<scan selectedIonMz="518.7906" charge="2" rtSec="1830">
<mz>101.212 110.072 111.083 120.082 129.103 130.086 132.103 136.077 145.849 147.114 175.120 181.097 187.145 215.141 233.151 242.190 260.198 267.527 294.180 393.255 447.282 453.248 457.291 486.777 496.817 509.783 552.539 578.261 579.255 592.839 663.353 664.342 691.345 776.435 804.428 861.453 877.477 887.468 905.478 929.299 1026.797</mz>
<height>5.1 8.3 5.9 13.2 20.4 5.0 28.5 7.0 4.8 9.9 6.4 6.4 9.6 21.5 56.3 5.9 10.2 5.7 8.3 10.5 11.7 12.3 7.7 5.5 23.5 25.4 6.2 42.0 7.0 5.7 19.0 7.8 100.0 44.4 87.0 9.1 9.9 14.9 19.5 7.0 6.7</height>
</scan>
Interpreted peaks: {"132.103": "y1", "136.077": "Imm-Y", "215.141": "y2-H2O", "233.151": "y2", "509.783": "p-H2O^2", "578.261": "b4", "663.353": "a5", "691.345": "b5", "776.435": "a6", "804.428": "b6", "877.477": "a7", "887.468": "b7-H2O", "905.478": "b7"}
Best candidate: REYELLTI, probability 99%
Mods: none
Formula: C47H77N11O15
Theoretical neutral mass: 1035.5601 Da
Intensity explained: 66%
Bonds covered: 4 of 7
Source protein: Ferredoxin (DEACI_1613, A0A8S0X4P3)
Location: 361-368
Taxon: Acididesulfobacillus acetoxydans
Neutral mass: 1035.567 Da

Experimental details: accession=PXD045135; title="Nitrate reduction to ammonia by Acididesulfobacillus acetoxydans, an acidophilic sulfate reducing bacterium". The sample was sourced from Acididesulfobacillus acetoxydans. Enzymatic digestion was performed using trypsin. The measurements used Orbitrap Exploris 480 as the mass spectrometer and HCD for fragmentation.